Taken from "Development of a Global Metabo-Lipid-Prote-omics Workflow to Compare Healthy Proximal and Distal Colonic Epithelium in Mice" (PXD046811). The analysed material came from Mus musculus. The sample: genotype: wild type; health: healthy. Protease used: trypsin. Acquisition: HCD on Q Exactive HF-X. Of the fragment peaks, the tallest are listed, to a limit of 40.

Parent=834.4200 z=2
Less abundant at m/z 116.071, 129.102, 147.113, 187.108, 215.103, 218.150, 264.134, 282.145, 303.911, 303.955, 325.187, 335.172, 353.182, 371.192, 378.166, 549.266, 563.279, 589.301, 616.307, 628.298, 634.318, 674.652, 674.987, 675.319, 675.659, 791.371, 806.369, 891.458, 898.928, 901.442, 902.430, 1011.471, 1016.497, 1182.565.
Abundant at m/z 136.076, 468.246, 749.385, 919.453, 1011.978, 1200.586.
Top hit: KYQEQELPPSPPSAP
ID confidence: very high
Modifications: none
Mass error: +3.1 ppm
Matched intensity: 67%
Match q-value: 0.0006
Measured neutral mass: 1666.825 Da
Peptide ends: one end was not made by the enzyme
Order taken from the database: K1-E4, Q5-E6, P9-S10, P12-S13
Assigned peaks:
116.07  y1
187.11  y2
371.19  y4
468.25  y5
749.39  y8
549.27  b4
806.37  b6
919.45  b7
1016.50  b8
1200.59  b10
353.18  y4-H2O
634.32  y7-H2O
901.44  b7-H2O
902.43  b7-NH3
1182.57  b10-H2O
891.46  a7
264.13  int(PPS-H2O)
282.15  int(PPS)
563.28  int(PPSPPS)
136.08  Imm-Y